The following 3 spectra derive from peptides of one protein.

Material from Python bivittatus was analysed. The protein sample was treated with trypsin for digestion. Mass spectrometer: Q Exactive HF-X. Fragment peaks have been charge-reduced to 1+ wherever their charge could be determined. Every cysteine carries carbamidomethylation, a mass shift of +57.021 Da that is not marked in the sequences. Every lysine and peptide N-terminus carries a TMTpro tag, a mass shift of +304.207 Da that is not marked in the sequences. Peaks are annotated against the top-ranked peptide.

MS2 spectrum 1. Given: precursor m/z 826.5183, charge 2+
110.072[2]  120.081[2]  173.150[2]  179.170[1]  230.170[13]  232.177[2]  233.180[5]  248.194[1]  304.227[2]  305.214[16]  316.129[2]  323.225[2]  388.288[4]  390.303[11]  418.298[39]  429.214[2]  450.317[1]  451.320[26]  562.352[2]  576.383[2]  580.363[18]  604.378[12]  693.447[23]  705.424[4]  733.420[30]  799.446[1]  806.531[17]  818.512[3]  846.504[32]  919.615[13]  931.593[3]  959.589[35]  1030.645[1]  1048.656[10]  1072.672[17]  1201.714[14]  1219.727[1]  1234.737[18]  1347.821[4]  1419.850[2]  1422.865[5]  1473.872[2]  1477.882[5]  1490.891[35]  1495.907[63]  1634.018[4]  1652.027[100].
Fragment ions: 451.320 [y1], 580.363 [y2], 693.447 [y3], 806.531 [y4], 919.615 [y5], 1048.656 [y6], 1234.737 [y7], 418.298 [b1], 604.378 [b2], 733.420 [b3], 846.504 [b4], 959.589 [b5], 1072.672 [b6], 1201.714 [b7], 562.352 [y2-H2O], 1030.645 [y6-H2O], 390.303 [a1], 576.383 [a2], 705.424 [a3], 818.512 [a4], 931.593 [a5], 1652.027 [prec], 316.129 [int WE], 429.214 [int WEL], 305.214 [intact tag]
Peptide matches:
1. LWELLLEK (almost certain, 99%)

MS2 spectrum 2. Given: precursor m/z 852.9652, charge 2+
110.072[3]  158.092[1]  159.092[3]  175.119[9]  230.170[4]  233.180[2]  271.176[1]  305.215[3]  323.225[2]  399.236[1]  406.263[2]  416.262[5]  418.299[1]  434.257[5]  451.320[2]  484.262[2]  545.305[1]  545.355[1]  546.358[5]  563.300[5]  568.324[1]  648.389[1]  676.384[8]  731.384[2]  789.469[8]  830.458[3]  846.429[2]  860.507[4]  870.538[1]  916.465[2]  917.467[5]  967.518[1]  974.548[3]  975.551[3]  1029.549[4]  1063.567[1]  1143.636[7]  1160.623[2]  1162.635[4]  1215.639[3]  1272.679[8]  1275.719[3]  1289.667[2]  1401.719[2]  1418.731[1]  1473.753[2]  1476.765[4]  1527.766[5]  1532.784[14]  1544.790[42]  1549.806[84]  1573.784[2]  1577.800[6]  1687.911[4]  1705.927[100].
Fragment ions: 175.119 [y1], 416.262 [y3], 545.305 [y4], 731.384 [y5], 916.465 [y7], 1029.549 [y8], 434.257 [b1], 563.300 [b2], 676.384 [b3], 789.469 [b4], 860.507 [b5], 974.548 [b6], 1160.623 [b7], 1289.667 [b8], 158.092 [y1-NH3], 271.176 [y2-NH3], 399.236 [y3-NH3], 406.263 [a1], 648.389 [a3], 159.092 [imm(W)], 305.215 [intact tag]
Peptide matches:
1. EELIANWEQIR (almost certain, 99%)

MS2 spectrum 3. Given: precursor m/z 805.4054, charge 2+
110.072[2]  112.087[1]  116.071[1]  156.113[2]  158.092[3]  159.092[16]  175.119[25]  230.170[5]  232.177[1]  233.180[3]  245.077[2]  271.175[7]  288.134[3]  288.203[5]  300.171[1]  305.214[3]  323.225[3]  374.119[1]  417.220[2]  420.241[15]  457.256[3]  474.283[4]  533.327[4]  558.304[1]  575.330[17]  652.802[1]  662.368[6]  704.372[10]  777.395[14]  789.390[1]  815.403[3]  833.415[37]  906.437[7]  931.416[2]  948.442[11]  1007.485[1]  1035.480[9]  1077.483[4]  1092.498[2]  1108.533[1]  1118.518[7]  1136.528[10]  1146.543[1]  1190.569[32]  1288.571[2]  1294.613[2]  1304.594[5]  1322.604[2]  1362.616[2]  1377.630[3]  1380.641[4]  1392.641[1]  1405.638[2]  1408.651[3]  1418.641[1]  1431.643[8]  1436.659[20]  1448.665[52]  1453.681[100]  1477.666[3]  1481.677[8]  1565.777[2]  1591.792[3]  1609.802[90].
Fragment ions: 175.119 [y1], 288.203 [y2], 474.283 [y3], 575.330 [y4], 704.372 [y5], 833.415 [y6], 948.442 [y7], 1077.483 [y8], 1190.569 [y9], 420.241 [b1], 533.327 [b2], 662.368 [b3], 777.395 [b4], 906.437 [b5], 1035.480 [b6], 1136.528 [b7], 1322.604 [b8], 158.092 [y1-NH3], 271.175 [y2-NH3], 457.256 [y3-NH3], 558.304 [y4-NH3], 815.403 [y6-H2O], 931.416 [y7-NH3], 1118.518 [b7-H2O], 1304.594 [b8-H2O], 1007.485 [a6], 1108.533 [a7], 1294.613 [a8], 1609.802 [prec], 245.077 [int ED], 288.134 [int TW], 300.171 [int WI], 374.119 [int EDE], 112.087 [imm(R-NH3)], 159.092 [imm(W)], 305.214 [intact tag]
Peptide matches:
1. DIEDEETWIR (almost certain, 99%)

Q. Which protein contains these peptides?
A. Spectrin alpha chain, non-erythrocytic 1 (SPTAN1, A0A9F2WB58).